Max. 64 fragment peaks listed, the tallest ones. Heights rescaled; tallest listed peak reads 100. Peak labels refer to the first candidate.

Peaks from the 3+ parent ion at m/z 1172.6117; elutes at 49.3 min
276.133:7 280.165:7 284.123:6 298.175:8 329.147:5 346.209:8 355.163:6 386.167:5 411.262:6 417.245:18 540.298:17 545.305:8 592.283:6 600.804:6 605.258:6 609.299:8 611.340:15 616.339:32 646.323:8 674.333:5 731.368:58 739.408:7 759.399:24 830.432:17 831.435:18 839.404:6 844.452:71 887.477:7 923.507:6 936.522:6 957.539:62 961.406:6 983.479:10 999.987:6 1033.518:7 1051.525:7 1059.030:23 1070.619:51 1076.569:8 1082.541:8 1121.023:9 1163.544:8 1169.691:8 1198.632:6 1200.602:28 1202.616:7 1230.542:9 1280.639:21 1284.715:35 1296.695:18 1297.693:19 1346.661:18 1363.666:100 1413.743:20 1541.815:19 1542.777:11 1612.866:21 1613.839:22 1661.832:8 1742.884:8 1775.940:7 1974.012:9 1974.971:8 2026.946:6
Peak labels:
280.165 → int(PSL-H2O)
284.123 → int(GPE)
298.175 → int(PSL)
329.147 → int(EAQ)
346.209 → y3
355.163 → int(GPEA)
386.167 → int(DAQA)
411.262 → int(PSLL)
417.245 → y4
545.305 → y5
592.283 → b12-NH3^2
600.804 → b12^2
611.340 → int(PSLLEA)
616.339 → y6
646.323 → b6
731.368 → y7
759.399 → b7
830.432 → b8
831.435 → b8 M+1
844.452 → y8
957.539 → y9
1051.525 → b20^2
1070.619 → y10
1076.569 → y20^2
1169.691 → y11
1200.602 → b12
1284.715 → y12
1363.666 → b13
1413.743 → y13
1541.815 → y14
1612.866 → y15
1974.012 → b19
Likeliest peptide: KYGPEALAGNQAYPSLLEAQEDVLLLDAQAQAK with an M+1 precursor (confidence 0.90)
Modifications: none; Calculated mass: 3513.7991 Da; Bond coverage: 18 of 32; Source protein: Cullin-7 (CUL7, Q14999); Position in protein: 567-599

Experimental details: Source organism: Homo sapiens. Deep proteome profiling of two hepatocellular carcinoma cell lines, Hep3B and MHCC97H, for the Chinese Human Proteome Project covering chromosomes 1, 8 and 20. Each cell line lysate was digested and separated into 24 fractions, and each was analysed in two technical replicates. Conditions of this sample: run type: fraction series; strain: Hep3B; material: cells; health: hepatocellular carcinoma; method: Q Exactive, data-dependent LC-MS/MS; fraction: fraction 7. The fragments were produced by HCD.